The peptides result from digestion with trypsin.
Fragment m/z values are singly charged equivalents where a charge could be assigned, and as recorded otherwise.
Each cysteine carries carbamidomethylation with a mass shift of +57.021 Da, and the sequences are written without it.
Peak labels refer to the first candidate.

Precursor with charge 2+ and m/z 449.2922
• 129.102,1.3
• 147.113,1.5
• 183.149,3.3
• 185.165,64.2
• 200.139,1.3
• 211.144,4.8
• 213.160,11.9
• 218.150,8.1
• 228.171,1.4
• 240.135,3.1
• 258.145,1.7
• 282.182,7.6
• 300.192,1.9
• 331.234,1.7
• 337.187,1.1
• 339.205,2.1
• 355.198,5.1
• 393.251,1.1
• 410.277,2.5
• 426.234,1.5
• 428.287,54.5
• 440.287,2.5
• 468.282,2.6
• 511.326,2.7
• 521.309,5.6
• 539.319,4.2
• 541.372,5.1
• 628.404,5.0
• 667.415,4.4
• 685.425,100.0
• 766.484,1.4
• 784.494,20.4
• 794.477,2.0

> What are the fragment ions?
y1 +K at 147.11; y2 +A at 218.15; y3 +L at 331.23; y4 +P at 428.29; y5 +L at 541.37; y6 +S at 628.40; y7 +G at 685.43; y8 +V at 784.49; b2 +LV at 213.16; y1-H2O at 129.10; y2-H2O at 200.14; y4-H2O at 410.28; y7-H2O at 667.42; y8-H2O at 766.48; b4-H2O at 339.21; a2 at 185.17; prec-H2O^2 at 440.29; LP-CO internal at 183.15; LP internal at 211.14; GSL-H2O internal at 240.14; GSL internal at 258.15; PLA internal at 282.18; GSLP internal at 355.20

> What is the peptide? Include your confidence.
LVGSLPLAK
Confidence: fairly confident
Lower-ranked matches: LVGSIPLAK [doubtful]
The I/L forms fit the peaks equally well.

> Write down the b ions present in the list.
b2.

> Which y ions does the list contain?
y1, y2, y3, y4, y5, y6, y7 and y8.

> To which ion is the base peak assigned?
At m/z 685.425 the ion is y7, which denotes the last 7 residues (GSLPLAK), charge 1+.

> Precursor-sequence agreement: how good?
Expected m/z 449.2920; deviation +0.4 ppm.